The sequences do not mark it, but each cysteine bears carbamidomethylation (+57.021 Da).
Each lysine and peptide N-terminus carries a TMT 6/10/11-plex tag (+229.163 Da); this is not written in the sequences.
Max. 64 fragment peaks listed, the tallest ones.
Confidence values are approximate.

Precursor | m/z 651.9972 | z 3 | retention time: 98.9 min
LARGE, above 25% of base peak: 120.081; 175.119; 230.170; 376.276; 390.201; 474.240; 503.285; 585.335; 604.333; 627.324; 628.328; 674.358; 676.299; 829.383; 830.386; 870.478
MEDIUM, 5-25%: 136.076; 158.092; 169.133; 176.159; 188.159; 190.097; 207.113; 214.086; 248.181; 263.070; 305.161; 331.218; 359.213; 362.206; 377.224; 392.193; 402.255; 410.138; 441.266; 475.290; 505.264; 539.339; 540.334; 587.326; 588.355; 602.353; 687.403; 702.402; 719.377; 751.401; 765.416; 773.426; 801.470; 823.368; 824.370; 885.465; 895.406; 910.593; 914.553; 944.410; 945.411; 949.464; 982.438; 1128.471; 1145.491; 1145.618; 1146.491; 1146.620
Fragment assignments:
y1 +R	175.119
y7	587.326
y8 +S	674.358
y9 +V	773.426
y10 +P	870.478
b3 +M[Oxidation]GA	505.264
b4 +V	604.333
b5 +F	751.401
y1-17	158.092
b3-64	441.266
b4-64	540.334
b5-64	687.403
b7-64	949.464
internal FM[Oxidation]D	410.138
Imm-F	120.081
cleaved tag	230.170
Best match: M[Oxidation]GAVFM[Oxidation]DAPVSGGVGAAR, 90%
Modifications: oxidation on M1 and oxidation on M6 | Calculated mass: 1952.9651 Da | Backbone bonds with an ion: 8 of 17 | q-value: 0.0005 | Organism: Sus scrofa | Neutral mass: 1952.970 Da

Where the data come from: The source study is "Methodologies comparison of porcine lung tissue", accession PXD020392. The sample under study is from Sus scrofa domesticus. Recorded for this sample: material: lung tissue; tmt mix: control and hydrogen sulfide inhalation lung samples; fraction: fraction 4. For digestion, trypsin was used. Instrument: Orbitrap Fusion Lumos; fragmentation: HCD.